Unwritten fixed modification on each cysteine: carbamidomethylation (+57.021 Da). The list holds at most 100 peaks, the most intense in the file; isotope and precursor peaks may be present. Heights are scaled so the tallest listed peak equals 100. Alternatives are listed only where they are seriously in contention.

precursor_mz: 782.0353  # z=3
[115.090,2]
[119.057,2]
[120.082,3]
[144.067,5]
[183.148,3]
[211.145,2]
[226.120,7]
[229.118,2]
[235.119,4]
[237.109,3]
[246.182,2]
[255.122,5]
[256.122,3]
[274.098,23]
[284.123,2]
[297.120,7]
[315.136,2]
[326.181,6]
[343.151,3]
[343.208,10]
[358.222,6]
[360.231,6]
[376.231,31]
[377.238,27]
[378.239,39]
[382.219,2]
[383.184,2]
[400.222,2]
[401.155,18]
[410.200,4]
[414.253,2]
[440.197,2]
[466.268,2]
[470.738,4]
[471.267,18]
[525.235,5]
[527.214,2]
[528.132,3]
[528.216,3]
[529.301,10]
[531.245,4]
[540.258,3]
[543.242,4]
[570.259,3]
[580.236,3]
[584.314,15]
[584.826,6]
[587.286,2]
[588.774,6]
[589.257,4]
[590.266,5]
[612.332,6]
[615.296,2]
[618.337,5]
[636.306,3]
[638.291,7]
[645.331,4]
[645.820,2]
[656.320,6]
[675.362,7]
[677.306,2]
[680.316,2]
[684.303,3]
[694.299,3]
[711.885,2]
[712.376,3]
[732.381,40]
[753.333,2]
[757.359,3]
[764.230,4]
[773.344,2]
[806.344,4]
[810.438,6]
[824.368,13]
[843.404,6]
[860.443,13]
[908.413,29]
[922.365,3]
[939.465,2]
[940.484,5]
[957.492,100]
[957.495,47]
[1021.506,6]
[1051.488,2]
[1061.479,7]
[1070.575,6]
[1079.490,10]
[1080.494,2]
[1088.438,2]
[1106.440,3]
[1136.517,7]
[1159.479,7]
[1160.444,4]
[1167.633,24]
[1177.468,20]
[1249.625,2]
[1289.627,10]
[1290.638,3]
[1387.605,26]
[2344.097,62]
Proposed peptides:
1) FSPHTNS(ph)APSAPLPQGGFGAPAR, 0.95
Modified residues: phosphorylation on S7 | Precursor mass error: +1.8 ppm | Backbone bonds with an ion: 14 of 22 | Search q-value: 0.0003 | Precursor neutral mass: 2343.084 Da | Stretches of unproven order: F1-T5, S7-A8, P9-S10, P21-R23
Peak assignments: [(120.08, "immonium F"), (183.15, "int. PL-CO"), (211.15, "int. PL"), (226.12, "int. PQ"), (235.12, "int. PH"), (326.18, "y3-NH3"), (343.21, "y3"), (414.25, "y4"), (466.27, "int. PSAPL"), (470.74, "y10-NH3++"), (471.27, "y5"), (540.26, "b11-H3PO4++"), (570.26, "b5"), (580.24, "b11-H2O++"), (584.31, "y12++"), (588.77, "b12-H3PO4++"), (618.34, "y6"), (656.32, "a6"), (675.36, "y7"), (684.30, "b6"), (694.30, "b13++"), (711.89, "y15++"), (732.38, "y8"), (753.33, "b7-H3PO4"), (824.37, "b8-H3PO4"), (843.40, "y9-NH3"), (860.44, "y9"), (922.37, "b8"), (957.49, "y10"), (1070.58, "y11"), (1079.49, "b11-H3PO4"), (1080.49, "b11-H3PO4 iso1"), (1088.44, "b10-H2O"), (1106.44, "b10"), (1159.48, "b11-H2O"), (1160.44, "b11-NH3"), (1167.63, "y12"), (1177.47, "b11"), (1289.63, "b13-H3PO4"), (1290.64, "b13-H3PO4 iso1"), (1387.61, "b13"), (2344.10, "prec")]

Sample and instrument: Sample conditions: organism: Physcomitrella patens. Enzyme used for proteolysis: trypsin. Instrument = TripleTOF 5600.